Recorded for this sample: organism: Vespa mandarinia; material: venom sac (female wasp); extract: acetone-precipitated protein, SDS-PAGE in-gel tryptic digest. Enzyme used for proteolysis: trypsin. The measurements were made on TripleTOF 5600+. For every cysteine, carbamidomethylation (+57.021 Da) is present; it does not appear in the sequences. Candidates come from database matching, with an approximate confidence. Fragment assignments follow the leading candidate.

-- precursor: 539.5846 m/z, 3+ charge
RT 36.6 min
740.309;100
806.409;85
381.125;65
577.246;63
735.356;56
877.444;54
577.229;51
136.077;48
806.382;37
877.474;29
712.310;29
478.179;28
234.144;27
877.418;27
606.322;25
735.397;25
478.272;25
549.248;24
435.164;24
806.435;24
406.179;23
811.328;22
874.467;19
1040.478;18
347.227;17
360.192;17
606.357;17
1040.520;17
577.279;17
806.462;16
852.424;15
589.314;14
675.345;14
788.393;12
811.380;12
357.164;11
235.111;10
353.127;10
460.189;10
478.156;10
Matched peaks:
| m/z | ion |
|---|---|
| 740.309 | b6 |
| 806.409 | y7 |
| 381.125 | b3 |
| 577.246 | b5 |
| 735.356 | y6 |
| 877.444 | y8 |
| 136.077 | immonium Y |
| 712.310 | a6 |
| 478.179 | b4 |
| 234.144 | y2 |
| 606.322 | y5 |
| 478.272 | y4 |
| 549.248 | a5 |
| 347.227 | y3 |
| 360.192 | int(YPV) |
| 1040.520 | y9 |
| 788.393 | y7-18 |
| 353.127 | a3 |
| 460.189 | int(AEQM) |
Call: CGYPVYAAEQMISK [0.99]
Modified residues: only the fixed ones; Formula: C71H109N17O22S2; Explained intensity: 62%; Cleavages seen: 10 of 13; Neutral mass: 1615.732 Da